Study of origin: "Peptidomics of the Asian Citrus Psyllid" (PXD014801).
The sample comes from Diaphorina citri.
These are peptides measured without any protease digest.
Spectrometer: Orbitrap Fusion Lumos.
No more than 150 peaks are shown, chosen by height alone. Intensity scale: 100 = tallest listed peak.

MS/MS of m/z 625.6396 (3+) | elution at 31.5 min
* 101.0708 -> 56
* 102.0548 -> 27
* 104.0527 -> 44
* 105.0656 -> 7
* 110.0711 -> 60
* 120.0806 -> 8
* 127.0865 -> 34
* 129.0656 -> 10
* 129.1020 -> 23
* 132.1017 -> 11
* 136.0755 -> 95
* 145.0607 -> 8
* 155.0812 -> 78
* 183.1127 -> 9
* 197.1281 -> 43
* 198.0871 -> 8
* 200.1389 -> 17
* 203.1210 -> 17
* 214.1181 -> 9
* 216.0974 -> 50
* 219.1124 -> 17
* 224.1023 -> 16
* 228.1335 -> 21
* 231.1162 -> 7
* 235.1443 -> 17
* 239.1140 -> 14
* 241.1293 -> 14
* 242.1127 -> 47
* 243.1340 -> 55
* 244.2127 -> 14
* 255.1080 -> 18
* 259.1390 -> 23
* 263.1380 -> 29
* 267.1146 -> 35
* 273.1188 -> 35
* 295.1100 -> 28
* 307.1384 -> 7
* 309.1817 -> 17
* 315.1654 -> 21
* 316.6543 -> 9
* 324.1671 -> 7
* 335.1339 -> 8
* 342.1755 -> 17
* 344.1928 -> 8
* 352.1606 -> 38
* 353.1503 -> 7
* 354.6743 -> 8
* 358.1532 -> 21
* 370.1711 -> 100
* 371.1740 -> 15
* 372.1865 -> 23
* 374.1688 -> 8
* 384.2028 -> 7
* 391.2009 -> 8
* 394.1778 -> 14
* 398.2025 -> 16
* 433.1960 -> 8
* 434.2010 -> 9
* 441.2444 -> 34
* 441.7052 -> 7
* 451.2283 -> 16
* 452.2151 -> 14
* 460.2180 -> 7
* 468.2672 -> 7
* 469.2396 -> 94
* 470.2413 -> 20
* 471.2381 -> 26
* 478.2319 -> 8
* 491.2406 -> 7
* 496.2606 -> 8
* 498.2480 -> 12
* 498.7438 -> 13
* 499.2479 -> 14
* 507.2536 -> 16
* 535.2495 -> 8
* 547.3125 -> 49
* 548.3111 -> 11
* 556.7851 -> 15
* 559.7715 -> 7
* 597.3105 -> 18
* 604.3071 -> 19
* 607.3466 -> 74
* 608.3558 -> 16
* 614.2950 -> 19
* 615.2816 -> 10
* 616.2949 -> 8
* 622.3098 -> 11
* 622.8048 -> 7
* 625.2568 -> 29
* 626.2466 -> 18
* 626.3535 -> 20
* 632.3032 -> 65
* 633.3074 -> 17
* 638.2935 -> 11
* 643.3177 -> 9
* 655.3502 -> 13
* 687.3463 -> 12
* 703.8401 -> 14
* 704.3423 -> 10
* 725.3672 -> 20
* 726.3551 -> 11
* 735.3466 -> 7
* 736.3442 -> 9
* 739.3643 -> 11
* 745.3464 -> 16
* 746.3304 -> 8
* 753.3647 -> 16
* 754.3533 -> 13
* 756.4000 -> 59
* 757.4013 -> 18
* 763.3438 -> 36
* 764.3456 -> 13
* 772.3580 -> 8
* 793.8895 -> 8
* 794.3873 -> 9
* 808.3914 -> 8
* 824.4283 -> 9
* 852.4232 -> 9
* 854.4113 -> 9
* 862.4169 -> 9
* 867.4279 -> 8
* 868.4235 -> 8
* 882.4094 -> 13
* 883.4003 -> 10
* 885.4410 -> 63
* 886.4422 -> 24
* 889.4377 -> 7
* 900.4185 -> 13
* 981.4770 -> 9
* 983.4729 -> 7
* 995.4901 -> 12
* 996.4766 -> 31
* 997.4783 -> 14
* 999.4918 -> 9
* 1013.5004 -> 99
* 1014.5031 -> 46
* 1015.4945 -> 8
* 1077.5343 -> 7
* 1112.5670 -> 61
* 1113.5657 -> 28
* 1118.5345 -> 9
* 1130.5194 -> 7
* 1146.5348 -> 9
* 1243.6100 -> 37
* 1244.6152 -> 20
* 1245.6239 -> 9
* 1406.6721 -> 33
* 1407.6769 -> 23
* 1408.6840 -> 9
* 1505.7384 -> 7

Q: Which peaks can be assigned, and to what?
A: 132.1017 is y1 +I | 398.2025 is y3 +HE | 499.2479 is y4 +T | 655.3502 is y5 +R | 756.4000 is y6 +T | 885.4410 is y7 +E | 1013.5004 is y8 +Q | 507.2536 is y8^2+ | 1112.5670 is y9 +V | 556.7851 is y9^2+ | 1243.6100 is y10 +M | 622.3098 is y10^2+ | 1406.6721 is y11 +Y | 703.8401 is y11^2+ | 1505.7384 is y12 +V | 889.4377 is y15^2+ +GSQ | 155.0812 is b2 +PG | 242.1127 is b3 +S | 370.1711 is b4 +Q | 469.2396 is b5 +V | 632.3032 is b6 +Y | 763.3438 is b7 +M | 862.4169 is b8 +V | 739.3643 is b13^2+ | 243.1340 is y2-18 | 867.4279 is y7-18 | 995.4901 is y8-18 | 996.4766 is y8-17 | 498.2480 is y8-18^2+ | 498.7438 is y8-17^2+ | 808.3914 is y13-18^2+ | 224.1023 is b3-18 | 352.1606 is b4-18 | 451.2283 is b5-18 | 452.2151 is b5-17 | 614.2950 is b6-18 | 615.2816 is b6-17 | 127.0865 is a2 | 214.1181 is a3 | 342.1755 is a4 | 441.2444 is a5 | 604.3071 is a6 | 735.3466 is a7 | 145.0607 is GS internal | 198.0871 is SQ-18 internal | 200.1389 is QV-28 internal | 203.1210 is MV-28 internal | 216.0974 is SQ internal | 228.1335 is QV internal | 231.1162 is MV internal | 235.1443 is VY-28 internal | 239.1140 is TH internal | 255.1080 is GSQ-18 internal | 263.1380 is VY internal | 267.1146 is YM-28 internal | 273.1188 is GSQ internal | 295.1100 is YM internal | 315.1654 is SQV internal | 372.1865 is GSQV internal | 394.1778 is VYM internal | 478.2319 is SQVY internal | 496.2606 is TRTH internal | 101.0708 is immonium Q | 102.0548 is immonium E | 104.0527 is immonium M | 110.0711 is immonium H | 136.0755 is immonium Y | 371.1740 is b4 isotope | 470.2413 is b5 isotope | 633.3074 is b6 isotope | 704.3423 is y11^2+ isotope | 757.4013 is y6 isotope | 764.3456 is b7 isotope | 868.4235 is y7-18 isotope | 886.4422 is y7 isotope | 997.4783 is y8-17 isotope | 1014.5031 is y8 isotope | 1113.5657 is y9 isotope | 1244.6152 is y10 isotope | 1245.6239 is y10 2nd isotope | 1407.6769 is y11 isotope | 1408.6840 is y11 2nd isotope

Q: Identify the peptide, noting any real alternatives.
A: PGSQVYMVQETRTHEI, 0.99

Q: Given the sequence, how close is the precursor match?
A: Theoretical m/z 625.6404; mass error -1.2 ppm.

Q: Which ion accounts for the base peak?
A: m/z 370.1711 corresponds to b4, i.e. the first 4 residues (PGSQ), charge 1+.

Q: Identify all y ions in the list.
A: y1, y3, y4, y5, y6, y7, y8, y9, y10, y11, y12 and y15.